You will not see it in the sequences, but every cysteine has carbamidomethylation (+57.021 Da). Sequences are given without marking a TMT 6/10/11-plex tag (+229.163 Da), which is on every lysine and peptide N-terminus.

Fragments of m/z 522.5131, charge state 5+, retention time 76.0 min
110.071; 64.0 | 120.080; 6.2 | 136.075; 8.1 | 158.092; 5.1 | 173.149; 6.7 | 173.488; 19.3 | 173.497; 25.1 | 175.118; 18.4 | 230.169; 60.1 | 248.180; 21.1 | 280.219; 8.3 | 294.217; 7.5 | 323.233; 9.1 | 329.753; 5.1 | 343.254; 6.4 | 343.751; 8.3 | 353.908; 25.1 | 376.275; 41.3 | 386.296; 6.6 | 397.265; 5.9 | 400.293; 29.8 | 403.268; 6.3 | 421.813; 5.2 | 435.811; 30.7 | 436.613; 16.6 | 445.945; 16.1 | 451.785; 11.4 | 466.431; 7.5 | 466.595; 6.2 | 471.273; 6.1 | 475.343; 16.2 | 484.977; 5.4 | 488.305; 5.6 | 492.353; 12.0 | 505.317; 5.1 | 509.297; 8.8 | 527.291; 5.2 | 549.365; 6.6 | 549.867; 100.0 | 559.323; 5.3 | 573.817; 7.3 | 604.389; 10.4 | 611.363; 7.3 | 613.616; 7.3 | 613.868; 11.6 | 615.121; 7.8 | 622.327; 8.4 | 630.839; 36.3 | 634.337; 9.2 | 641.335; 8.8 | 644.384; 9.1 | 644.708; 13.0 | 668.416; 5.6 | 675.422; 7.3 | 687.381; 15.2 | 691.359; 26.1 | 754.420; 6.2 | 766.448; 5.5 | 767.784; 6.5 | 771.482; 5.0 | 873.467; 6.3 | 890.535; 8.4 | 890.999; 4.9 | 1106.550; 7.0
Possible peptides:
1. KVLAIDHLNEDQLREK, near certain, 99%
Modifications: only the fixed ones; Chemical formula: C107[13C]12H201N28[15N]3O33; Monoisotopic mass: 2607.5317 Da; Mass error: -1.0 ppm; Backbone bonds with an ion: 13 of 15; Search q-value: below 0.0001; Protein: Troponin T, cardiac muscle (Tnnt2, H8WGD3); Position in protein: 226-241; Neutral mass: 2607.529 Da
Fragment annotation:
110.071; 64.0 [imm H] | 120.080; 6.2 [n/a] | 136.075; 8.1 [n/a] | 158.092; 5.1 [n/a] | 173.149; 6.7 [n/a] | 173.488; 19.3 [n/a] | 173.497; 25.1 [n/a] | 175.118; 18.4 [n/a] | 230.169; 60.1 [intact tag] | 248.180; 21.1 [n/a] | 280.219; 8.3 [n/a] | 294.217; 7.5 [b1 2+] | 323.233; 9.1 [n/a] | 329.753; 5.1 [n/a] | 343.254; 6.4 [n/a] | 343.751; 8.3 [b2 2+] | 353.908; 25.1 [n/a] | 376.275; 41.3 [y1] | 386.296; 6.6 [n/a] | 397.265; 5.9 [n/a] | 400.293; 29.8 [b3 2+] | 403.268; 6.3 [n/a] | 421.813; 5.2 [n/a] | 435.811; 30.7 [b4 2+] | 436.613; 16.6 [n/a] | 445.945; 16.1 [n/a] | 451.785; 11.4 [y5 2+] | 466.431; 7.5 [n/a] | 466.595; 6.2 [n/a] | 471.273; 6.1 [n/a] | 475.343; 16.2 [n/a] | 484.977; 5.4 [n/a] | 488.305; 5.6 [b9 3+] | 492.353; 12.0 [b5 2+] | 505.317; 5.1 [y2] | 509.297; 8.8 [y6 2+] | 527.291; 5.2 [internal-QLRE] | 549.365; 6.6 [n/a] | 549.867; 100.0 [b6 2+] | 559.323; 5.3 [n/a] | 573.817; 7.3 [y7 2+] | 604.389; 10.4 [n/a] | 611.363; 7.3 [n/a] | 613.616; 7.3 [n/a] | 613.868; 11.6 [n/a] | 615.121; 7.8 [n/a] | 622.327; 8.4 [y8-NH3 2+] | 630.839; 36.3 [y8 2+] | 634.337; 9.2 [n/a] | 641.335; 8.8 [n/a] | 644.384; 9.1 [y3-NH3] | 644.708; 13.0 [n/a] | 668.416; 5.6 [n/a] | 675.422; 7.3 [n/a] | 687.381; 15.2 [y9 2+] | 691.359; 26.1 [n/a] | 754.420; 6.2 [n/a] | 766.448; 5.5 [n/a] | 767.784; 6.5 [n/a] | 771.482; 5.0 [n/a] | 873.467; 6.3 [n/a] | 890.535; 8.4 [n/a] | 890.999; 4.9 [n/a] | 1106.550; 7.0 [n/a]

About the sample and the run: The specimen is from Sus scrofa domesticus. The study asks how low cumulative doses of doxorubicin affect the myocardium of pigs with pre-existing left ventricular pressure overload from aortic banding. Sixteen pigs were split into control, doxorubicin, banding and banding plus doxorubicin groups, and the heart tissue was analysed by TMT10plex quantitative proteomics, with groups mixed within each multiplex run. Experimental condition: strain: Large White; material: myocardial tissue. Digested with trypsin. Instrument: Orbitrap Fusion; fragmentation: HCD.